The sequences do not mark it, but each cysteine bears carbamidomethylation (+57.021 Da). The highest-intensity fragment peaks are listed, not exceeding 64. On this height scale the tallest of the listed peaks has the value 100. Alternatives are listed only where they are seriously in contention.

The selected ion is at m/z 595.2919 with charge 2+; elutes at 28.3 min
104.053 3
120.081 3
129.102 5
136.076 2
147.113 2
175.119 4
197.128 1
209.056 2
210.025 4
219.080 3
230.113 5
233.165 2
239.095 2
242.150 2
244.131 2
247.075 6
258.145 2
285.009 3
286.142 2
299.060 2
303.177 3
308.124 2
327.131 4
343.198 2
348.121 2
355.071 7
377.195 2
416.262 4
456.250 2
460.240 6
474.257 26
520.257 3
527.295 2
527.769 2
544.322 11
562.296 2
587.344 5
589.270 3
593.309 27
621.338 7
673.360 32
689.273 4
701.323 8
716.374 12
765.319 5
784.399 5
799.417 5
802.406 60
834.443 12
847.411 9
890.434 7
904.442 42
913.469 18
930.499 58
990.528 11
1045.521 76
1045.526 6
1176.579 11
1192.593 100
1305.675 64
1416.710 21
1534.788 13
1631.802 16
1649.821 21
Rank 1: GDLGMEIPTEK, probability 0.90
Molecular formula: C50H84N12O19S | Precursor mass error: -0.3 ppm | Matched intensity: 14% | Bonds covered: 6 of 10 | Protein match: Pyruvate kinase (CHLRE_12g533550v5, A8IVR6) | Protein positions: 263-273 | Organism: Chlamydomonas reinhardtii | Observed mass: 1188.569 Da | Residues the ladder does not order: G1-L3, P8-E10
Assigned peaks: {"immonium M": 104.053, "y1-H2O": 129.102, "y1": 147.113, "a3": 258.145, "b3": 286.142, "y4-H2O": 456.250, "y4": 474.257, "y5": 587.344, "y6": 716.374, "y7": 847.411, "y8": 904.442}

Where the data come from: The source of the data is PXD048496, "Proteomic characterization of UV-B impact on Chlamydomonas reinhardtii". The sample is from Chlamydomonas reinhardtii. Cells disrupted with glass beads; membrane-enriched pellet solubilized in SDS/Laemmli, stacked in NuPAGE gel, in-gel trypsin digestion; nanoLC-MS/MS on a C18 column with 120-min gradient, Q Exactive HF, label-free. Recorded for this sample: material: cells, membrane-enriched pellet; treatment: control (UV-B blocked); time: 16 h; medium: High Salt Medium. The protease used was trypsin. The instrument used was Q Exactive HF.